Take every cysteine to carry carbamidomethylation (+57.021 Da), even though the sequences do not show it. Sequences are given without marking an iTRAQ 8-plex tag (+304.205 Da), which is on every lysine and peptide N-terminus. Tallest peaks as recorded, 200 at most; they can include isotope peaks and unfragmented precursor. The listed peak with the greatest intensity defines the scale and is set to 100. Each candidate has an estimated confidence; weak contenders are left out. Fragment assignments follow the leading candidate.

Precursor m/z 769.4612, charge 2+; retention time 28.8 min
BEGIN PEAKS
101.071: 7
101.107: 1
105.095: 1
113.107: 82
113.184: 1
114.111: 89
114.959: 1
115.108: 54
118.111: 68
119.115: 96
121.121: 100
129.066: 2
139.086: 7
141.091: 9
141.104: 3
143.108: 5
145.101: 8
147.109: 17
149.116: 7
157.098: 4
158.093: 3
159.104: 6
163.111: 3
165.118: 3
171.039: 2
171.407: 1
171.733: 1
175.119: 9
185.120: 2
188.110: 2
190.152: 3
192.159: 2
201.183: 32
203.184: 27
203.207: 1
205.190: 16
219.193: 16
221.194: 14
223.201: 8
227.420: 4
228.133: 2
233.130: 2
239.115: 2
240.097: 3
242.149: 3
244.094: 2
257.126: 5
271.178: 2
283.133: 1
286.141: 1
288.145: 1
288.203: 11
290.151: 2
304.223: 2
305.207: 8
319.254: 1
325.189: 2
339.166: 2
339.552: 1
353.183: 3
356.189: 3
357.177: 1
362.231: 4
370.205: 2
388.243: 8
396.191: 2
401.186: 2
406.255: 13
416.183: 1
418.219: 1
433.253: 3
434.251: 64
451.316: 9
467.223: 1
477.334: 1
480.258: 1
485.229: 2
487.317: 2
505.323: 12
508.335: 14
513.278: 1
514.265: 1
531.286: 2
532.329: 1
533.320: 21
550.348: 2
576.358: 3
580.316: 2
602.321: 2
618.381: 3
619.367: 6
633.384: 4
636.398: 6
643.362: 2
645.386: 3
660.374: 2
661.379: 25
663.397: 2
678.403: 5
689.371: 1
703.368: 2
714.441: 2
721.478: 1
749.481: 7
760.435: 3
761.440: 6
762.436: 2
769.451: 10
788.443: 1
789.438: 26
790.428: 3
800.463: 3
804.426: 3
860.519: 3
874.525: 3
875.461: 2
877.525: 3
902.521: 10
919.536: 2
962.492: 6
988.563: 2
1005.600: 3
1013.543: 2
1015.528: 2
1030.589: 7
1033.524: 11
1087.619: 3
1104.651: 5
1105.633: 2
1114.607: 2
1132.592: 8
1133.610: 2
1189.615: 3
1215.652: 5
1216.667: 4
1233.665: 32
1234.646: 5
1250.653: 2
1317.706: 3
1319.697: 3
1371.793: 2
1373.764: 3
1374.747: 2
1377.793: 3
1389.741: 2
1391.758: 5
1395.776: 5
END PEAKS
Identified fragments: 121.12 (reporter ion), 119.12 (reporter ion), 114.11 (reporter ion), 113.11 (reporter ion), 118.11 (reporter ion), 434.25 (b1+), 115.11 (reporter ion), 789.44 (b4+), 661.38 (b3+), 533.32 (b2+), 508.34 (y2+), 406.26 (a1+), 505.32 (a2+), 902.52 (b5+), 451.32 (y1+), 101.07 (Imm-Q), 749.48 (y4+), 1030.59 (b6+), 636.40 (y3+), 761.44 (a4+), 619.37 (y3-NH3+), 1104.65 (y7+), 633.38 (a3+), 1087.62 (b7+), 877.53 (y5+), 874.53 (a5+), 1005.60 (y6+), 860.52 (y5-NH3+), 356.19 (internal-VQQ), 618.38 (y3-H2O+), 370.21 (internal-QQL), 643.36 (b3-H2O+), 988.56 (y6-NH3+), 1013.54 (b6-NH3+)
Best match: EVQQLQGK - very strong
Molecular formula: C53[13C]14H116N18[15N]2O20 | Calculated monoisotopic mass: 1536.9085 Da | Precursor mass error: -0.4 ppm | Matched intensity: 61% | Precursor neutral mass: 1536.908 Da

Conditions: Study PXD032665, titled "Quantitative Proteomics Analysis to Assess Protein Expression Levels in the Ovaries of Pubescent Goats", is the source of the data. The material is from Capra hircus. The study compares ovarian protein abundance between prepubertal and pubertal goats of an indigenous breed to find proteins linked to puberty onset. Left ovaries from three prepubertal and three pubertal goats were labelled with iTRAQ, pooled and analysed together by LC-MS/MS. Experimental condition: strain: Anhui white goat; material: ovary; itraq mix: prepubertal and pubertal ovaries. Cleaved with trypsin. The mass spectrometer used for acquisition was Q Exactive HF.